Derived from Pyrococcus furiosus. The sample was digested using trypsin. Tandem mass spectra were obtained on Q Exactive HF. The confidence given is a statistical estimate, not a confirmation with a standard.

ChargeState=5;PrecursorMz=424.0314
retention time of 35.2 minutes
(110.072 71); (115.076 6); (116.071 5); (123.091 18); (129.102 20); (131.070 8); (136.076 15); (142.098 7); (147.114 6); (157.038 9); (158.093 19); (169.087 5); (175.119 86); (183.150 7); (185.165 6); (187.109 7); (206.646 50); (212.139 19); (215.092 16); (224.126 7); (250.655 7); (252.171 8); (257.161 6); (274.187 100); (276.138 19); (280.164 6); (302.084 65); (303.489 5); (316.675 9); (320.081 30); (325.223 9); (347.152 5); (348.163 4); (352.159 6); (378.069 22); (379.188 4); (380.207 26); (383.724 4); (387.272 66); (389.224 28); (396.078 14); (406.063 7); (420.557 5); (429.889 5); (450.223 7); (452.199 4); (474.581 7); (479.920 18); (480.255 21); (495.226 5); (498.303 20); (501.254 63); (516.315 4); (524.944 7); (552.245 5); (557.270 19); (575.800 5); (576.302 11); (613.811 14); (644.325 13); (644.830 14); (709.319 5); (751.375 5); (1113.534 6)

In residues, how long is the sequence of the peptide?
It has 18 residues.

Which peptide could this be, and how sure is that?
* M[+15.9949]KLPLGHDLEHVDVELVR: 98%

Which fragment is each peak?
110.072,immonium H
158.093,y1-NH3
175.119,y1
212.139,b2-CH4SO
257.161,y2-NH3
274.187,y2
276.138,b2
325.223,b3-CH4SO
352.159,int. HVD
387.272,y3
389.224,b3
429.889,b11^3+
498.303,y4-H2O
501.254,b13^3+
516.315,y4
575.800,b10^2+
644.325,b11^2+
644.830,b11^2+ 13C
751.375,b13^2+

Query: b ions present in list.
b2, b3, b10, b11 and b13.

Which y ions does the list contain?
y1, y2, y3 and y4.